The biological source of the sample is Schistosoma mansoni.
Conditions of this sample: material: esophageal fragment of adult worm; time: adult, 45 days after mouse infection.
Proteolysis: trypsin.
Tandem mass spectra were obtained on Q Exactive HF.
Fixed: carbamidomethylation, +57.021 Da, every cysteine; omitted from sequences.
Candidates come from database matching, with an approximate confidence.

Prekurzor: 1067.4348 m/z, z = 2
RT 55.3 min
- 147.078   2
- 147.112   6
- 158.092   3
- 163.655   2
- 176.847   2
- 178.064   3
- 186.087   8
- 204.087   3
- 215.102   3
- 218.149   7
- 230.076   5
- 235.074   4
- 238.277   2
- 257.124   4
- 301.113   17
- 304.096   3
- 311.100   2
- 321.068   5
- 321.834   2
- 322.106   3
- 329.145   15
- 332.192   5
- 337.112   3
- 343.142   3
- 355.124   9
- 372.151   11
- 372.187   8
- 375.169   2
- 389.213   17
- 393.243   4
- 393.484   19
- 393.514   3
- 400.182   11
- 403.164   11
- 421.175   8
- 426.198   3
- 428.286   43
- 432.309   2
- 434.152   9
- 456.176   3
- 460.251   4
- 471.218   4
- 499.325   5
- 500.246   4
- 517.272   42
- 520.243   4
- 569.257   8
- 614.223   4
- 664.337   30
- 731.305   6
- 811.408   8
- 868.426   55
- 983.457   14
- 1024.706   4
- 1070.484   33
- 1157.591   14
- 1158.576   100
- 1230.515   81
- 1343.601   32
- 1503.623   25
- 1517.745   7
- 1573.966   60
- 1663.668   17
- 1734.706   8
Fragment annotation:
147.112 → y1
218.149 → y2
332.192 → y3
389.213 → y4
460.251 → y5
517.272 → y6
664.337 → y7
811.408 → y8
868.426 → y9
983.457 → y10
1070.484 → y11
1230.515 → y12
1343.601 → y13
1503.623 → y14
1663.668 → y15
1734.706 → y16
215.102 → b2
329.145 → b3
400.182 → b4
471.218 → b5
372.187 → y4-NH3
500.246 → y6-NH3
614.223 → b6-NH3
158.092 → internal NA-CO
186.087 → internal NA
230.076 → internal DN
257.124 → internal NAA
301.113 → internal DNA
321.068 → internal CC
372.151 → internal DNAA
434.152 → internal CCI
Ranking:
1. VDNAACCICSDGFFGAGNAK (strong, 90%)
PTMs: only the fixed ones | Monoisotopic mass: 2132.8714 Da | Precursor error: -7.7 ppm | Matched intensity: 58% | Cleavages seen: 18 of 19 | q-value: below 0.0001 | Measured neutral mass: 2132.855 Da | Order not fixed by the main ion series: V1-D2